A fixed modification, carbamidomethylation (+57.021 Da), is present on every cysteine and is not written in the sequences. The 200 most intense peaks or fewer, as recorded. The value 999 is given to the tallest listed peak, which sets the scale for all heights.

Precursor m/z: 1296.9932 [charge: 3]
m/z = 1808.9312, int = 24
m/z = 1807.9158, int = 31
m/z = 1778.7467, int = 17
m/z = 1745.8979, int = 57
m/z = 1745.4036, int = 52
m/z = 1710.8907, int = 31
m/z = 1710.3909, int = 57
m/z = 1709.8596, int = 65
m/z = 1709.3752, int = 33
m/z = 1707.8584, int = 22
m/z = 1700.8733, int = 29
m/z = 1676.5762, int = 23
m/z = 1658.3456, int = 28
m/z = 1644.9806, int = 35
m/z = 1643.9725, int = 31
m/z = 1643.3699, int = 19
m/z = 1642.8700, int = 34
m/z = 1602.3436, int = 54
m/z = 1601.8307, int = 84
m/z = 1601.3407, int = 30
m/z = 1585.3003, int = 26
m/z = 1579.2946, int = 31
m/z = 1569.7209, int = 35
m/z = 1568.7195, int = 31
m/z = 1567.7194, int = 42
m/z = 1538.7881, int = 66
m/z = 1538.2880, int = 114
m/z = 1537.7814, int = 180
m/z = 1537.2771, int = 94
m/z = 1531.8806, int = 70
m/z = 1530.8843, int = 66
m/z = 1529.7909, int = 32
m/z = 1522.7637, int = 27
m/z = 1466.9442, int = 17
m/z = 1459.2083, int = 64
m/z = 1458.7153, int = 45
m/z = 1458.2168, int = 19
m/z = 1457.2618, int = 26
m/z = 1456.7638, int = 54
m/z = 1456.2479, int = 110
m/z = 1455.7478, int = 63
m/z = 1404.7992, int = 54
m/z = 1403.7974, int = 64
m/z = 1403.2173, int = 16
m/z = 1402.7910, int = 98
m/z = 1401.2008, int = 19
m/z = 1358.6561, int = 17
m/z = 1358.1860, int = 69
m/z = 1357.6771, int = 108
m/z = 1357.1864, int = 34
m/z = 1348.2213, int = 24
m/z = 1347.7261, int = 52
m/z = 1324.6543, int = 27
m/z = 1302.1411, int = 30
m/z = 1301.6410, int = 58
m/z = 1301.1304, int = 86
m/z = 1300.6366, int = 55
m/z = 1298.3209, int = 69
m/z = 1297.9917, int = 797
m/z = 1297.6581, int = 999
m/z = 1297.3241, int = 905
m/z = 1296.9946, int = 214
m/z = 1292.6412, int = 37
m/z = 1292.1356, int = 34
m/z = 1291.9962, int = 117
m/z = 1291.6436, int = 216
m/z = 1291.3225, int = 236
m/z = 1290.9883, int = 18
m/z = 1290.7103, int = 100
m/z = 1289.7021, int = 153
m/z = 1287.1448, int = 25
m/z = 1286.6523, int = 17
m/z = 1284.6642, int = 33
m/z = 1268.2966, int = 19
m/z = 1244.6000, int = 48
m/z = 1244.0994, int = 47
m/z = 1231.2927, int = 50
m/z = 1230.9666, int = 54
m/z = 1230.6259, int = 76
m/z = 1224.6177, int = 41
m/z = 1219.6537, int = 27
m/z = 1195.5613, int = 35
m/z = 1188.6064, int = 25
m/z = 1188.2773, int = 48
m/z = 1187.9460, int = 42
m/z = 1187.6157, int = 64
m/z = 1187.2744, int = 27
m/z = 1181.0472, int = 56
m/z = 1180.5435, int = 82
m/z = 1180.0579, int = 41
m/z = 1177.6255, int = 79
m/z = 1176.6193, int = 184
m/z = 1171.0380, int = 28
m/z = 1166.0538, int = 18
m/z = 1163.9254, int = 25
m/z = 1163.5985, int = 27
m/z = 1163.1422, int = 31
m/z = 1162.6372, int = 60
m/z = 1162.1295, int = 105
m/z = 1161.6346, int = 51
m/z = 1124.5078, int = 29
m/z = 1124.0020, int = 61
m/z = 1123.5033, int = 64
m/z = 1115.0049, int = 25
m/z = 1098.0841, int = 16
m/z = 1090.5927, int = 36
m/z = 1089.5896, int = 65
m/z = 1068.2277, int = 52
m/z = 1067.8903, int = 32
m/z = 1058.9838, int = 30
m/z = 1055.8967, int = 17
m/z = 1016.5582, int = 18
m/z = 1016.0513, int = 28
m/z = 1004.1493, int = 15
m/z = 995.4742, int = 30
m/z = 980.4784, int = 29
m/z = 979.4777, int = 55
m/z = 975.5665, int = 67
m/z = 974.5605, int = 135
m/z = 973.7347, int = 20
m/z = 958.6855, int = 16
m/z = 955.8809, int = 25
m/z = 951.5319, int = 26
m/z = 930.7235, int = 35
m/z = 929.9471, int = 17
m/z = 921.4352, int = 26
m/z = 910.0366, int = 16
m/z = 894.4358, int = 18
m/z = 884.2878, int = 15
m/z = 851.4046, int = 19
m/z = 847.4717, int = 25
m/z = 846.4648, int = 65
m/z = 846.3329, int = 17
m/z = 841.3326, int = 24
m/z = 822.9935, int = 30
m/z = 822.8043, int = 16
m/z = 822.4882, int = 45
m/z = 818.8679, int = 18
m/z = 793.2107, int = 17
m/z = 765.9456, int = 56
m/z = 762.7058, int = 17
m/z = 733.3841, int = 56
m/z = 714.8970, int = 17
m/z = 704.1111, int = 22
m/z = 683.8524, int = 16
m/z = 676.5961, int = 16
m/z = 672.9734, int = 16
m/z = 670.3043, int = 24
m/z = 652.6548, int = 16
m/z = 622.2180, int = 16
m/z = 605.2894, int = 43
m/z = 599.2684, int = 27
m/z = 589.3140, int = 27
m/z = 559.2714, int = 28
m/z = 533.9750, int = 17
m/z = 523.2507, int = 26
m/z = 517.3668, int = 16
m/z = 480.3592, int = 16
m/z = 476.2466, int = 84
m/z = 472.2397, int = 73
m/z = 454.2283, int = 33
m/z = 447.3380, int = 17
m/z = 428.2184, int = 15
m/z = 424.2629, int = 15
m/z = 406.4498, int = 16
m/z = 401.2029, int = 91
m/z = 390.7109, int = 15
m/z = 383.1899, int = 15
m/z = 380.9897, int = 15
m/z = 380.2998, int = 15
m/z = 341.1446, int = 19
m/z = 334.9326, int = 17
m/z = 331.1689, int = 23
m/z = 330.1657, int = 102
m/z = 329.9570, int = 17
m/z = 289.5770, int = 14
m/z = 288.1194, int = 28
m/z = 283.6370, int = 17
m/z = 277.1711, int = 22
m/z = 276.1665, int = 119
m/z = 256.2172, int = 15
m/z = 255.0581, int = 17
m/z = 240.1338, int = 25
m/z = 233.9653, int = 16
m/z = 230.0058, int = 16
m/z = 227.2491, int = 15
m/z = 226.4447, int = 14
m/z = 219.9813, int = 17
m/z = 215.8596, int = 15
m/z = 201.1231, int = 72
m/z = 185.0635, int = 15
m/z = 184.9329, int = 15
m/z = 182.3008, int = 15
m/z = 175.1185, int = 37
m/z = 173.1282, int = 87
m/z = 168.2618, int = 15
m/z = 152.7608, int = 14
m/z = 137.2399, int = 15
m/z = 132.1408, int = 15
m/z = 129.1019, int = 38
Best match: SLEAASEKYSEKEDKYEEEIKLLSDKLKEAETR
ID confidence: 0.99
Chemical formula: C168H274N42O63
Monoisotopic mass: 3887.9528 Da
Matched intensity: 72%
Backbone bonds with an ion: 26 of 32
Order not shown by the fragments: S1-L2, S10-E11, K12-D14, K15-Y16, A30-E31
Explained peaks: a2 at 173.1282, y1 at 175.1185, b2 at 201.1231, y2 at 276.1665, y2 M+1 at 277.1711, int ASE at 288.1194, b3 at 330.1657, b3 M+1 at 331.1689, b4-H2O at 383.1899, b4 at 401.2029, b5-H2O at 454.2283, b5 at 472.2397, y4 at 476.2466, b6 at 559.2714, y5 at 605.2894, b7-H2O at 670.3043, y6 at 733.3841, y13^2+ at 765.9456, y14^2+ at 822.4882, y14^2+ M+1 at 822.9935, y7 at 846.4648, y7 M+1 at 847.4717, b16-NH3^2+ at 921.4352, b16^2+ at 929.9471, y16^2+ at 951.5319, y8 at 974.5605, y8 M+1 at 975.5665, b9 at 979.4777, b9 M+1 at 980.4784, y17^2+ at 1016.0513, y17^2+ M+1 at 1016.5582, b18^2+ at 1058.9838, y9 at 1089.5896, y9 M+1 at 1090.5927, b19-NH3^2+ at 1115.0049, b19^2+ at 1123.5033, b19^2+ M+1 at 1124.0020, b19^2+ M+2 at 1124.5078, y19^2+ at 1161.6346, y19^2+ M+1 at 1162.1295, y19^2+ M+2 at 1162.6372, y19^2+ M+3 at 1163.1422, b20-H2O^2+ at 1171.0380, y10 at 1176.6193, y10 M+1 at 1177.6255, b20^2+ at 1180.0579, y30^3+ at 1187.2744, y30^3+ M+1 at 1187.6157, y30^3+ M+2 at 1187.9460, y30^3+ M+3 at 1188.2773, b11 at 1195.5613, b21^2+ at 1244.0994, b21^2+ M+1 at 1244.6000, y11 at 1289.7021, y11 M+1 at 1290.7103, precursor-H2O^3+ at 1290.9883, precursor-NH3^3+ at 1291.3225, precursor^3+ at 1296.9946, precursor^3+ M+1 at 1297.3241, precursor^3+ M+2 at 1297.6581, precursor^3+ M+3 at 1297.9917, b22^2+ at 1300.6366, b22^2+ M+1 at 1301.1304, b22^2+ M+2 at 1301.6410, b22^2+ M+3 at 1302.1411, y22^2+ at 1347.7261, y22^2+ M+1 at 1348.2213, b23^2+ at 1357.1864, y12 at 1402.7910, y23-H2O^2+ at 1403.2173, y12 M+1 at 1403.7974, y12 M+2 at 1404.7992, y24^2+ at 1455.7478, y24^2+ M+1 at 1456.2479, b25^2+ at 1458.2168, b25^2+ M+1 at 1458.7153, b25^2+ M+2 at 1459.2083, y13 at 1530.8843, y13 M+1 at 1531.8806, y25^2+ at 1537.2771, y25^2+ M+1 at 1537.7814, y25^2+ M+2 at 1538.2880, y25^2+ M+3 at 1538.7881, b14 at 1567.7194, b14 M+1 at 1568.7195, b14 M+2 at 1569.7209, y26^2+ at 1601.3407, y26^2+ M+1 at 1601.8307, y26^2+ M+2 at 1602.3436, y14 at 1643.9725, y14 M+1 at 1644.9806, y28-NH3^2+ at 1700.8733, y28^2+ at 1709.3752

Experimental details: Sample from Homo sapiens. Experimental condition: clinical group: histologically normal; time: fetal; material: ovary; extract: basic reversed-phase peptide fractionation; method: basic reversed-phase fractionation, LTQ Orbitrap Elite; fraction: 05. Enzyme: trypsin. How were the ions fragmented? By HCD.